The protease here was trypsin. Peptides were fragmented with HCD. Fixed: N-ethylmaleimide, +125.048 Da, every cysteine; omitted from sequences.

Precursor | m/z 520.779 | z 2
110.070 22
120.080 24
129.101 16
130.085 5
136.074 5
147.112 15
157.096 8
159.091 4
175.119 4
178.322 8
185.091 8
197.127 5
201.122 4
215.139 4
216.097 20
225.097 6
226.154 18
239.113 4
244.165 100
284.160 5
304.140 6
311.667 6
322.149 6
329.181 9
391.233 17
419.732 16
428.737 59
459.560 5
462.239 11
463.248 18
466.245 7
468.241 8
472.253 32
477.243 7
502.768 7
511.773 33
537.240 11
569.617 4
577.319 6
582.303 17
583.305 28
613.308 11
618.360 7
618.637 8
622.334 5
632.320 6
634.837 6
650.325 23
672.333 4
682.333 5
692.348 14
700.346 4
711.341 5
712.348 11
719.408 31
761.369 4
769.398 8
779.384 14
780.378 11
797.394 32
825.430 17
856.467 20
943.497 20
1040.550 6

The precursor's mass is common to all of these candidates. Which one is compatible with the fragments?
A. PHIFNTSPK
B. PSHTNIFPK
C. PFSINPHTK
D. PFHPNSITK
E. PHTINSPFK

(B)
b and y ions that find a matching peak: 5 for A, 14 for B, 3 for C, 3 for D and 5 for E.

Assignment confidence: 0.99
Marked peaks: H immonium 110.070 | F immonium 120.080 | y1-H2O 129.101 | y1-NH3 130.085 | y1 147.112 | a2 157.096 | b2 185.091 | internal TN 216.097 | internal SH 225.097 | y2-H2O 226.154 | internal HT 239.113 | y2 244.165 | b3-H2O 304.140 | b3 322.149 | internal TNI 329.181 | y3 391.233 | y7-H2O++ 419.732 | y7++ 428.737 | y8-H2O++ 463.248 | y8++ 472.253 | precursor-H2O++ 511.773 | b5 537.240 | y5 618.360 | a6 622.334 | b6-H2O 632.320 | b6 650.325 | y6 719.408 | a7 769.398 | b7-H2O 779.384 | b7 797.394 | y7 856.467 | y8 943.497 | precursor 1040.550